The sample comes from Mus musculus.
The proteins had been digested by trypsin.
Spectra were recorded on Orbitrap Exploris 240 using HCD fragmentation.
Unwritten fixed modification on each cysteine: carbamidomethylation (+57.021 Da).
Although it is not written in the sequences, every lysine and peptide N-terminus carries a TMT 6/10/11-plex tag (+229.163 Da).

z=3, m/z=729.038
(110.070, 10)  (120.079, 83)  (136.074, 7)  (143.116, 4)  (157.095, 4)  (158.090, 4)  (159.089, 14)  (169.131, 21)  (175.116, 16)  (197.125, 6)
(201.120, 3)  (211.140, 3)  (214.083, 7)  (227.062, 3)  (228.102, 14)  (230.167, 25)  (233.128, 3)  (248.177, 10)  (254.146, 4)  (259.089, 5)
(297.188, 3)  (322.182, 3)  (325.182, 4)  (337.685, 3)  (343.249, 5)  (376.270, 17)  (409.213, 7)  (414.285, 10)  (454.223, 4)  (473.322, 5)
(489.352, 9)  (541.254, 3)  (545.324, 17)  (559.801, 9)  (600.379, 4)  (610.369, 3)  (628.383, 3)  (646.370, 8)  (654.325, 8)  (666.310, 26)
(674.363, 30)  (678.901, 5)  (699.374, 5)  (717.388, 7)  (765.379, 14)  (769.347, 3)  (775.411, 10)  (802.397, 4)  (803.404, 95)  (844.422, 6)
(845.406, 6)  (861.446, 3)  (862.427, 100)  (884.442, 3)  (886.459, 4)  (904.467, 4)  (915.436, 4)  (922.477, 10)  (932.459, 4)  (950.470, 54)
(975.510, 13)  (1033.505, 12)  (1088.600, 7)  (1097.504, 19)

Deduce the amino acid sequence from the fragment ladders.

From precursor m/z 729.038 and charge 3+, the neutral mass comes to 2184.092 Da.

We read the y series from the C-terminus, starting from water plus a proton (19.018):
y1 175.116: +156.098 = R
y2 322.182: +147.066 = F
y3 409.213: +87.031 = S
y(n) 666.310: +257.097 = a gap (could be A + W, or C(+57.02) + P, or E + Q, in either order)
y(n) 765.379: +99.069 = V
y(n) 862.427: +97.048 = P
y(n) 975.510: +113.083 = L/I
y(n) 1088.600: +113.090 = L/I
Delta mass, final y ion to intact peptide (MH+): 1096.50 = an unassigned stretch

From a start of one proton (1.007), the b ions read from the N-terminal end:
b1 343.249: +342.242 = L/I with the terminal +229.16
b2 414.285: +71.036 = A
b3 545.324: +131.039 = M
b4 674.363: +129.039 = maybe E
b5 803.404: +129.041 = E
b6 950.470: +147.066 = F
b7 1097.504: +147.034 = M(+15.99)

What the steps support is LAM[129.039 Da]EFM[+15.9949]LLPV[257.097 Da]SFR; they leave the rest open. Any L could be I.

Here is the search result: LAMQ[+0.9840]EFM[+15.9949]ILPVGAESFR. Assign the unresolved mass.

129.039: Q[+0.9840], 129.043 by calculation
257.097: GAE, 257.101 by calculation
The whole peptide comes to 2184.116 Da, against 2184.092 measured.

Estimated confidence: confident, 99%
Fragment matches: 120.079: immonium F, 157.095: internal-VG, 158.090: y1-NH3, 169.131: internal-PV-CO, 175.116: y1, 197.125: internal-PV, 211.140: internal-LP, 230.167: tag ion, 254.146: internal-PVG, 259.089: internal-Q[+0.9840]E, 322.182: y2, 325.182: internal-PVGA, 343.249: b1, 409.213: y3, 414.285: b2, 454.223: internal-PVGAE, 541.254: internal-PVGAES, 545.324: b3, 646.370: a4, 666.310: y6, 674.363: b4, 765.379: y7, 775.411: a5, 803.404: b5, 844.422: y8-H2O, 845.406: y8-NH3, 862.427: y8, 922.477: a6, 932.459: b6-H2O, 950.470: b6, 975.510: y9, 1033.505: b7-CH4SO, 1088.600: y10, 1097.504: b7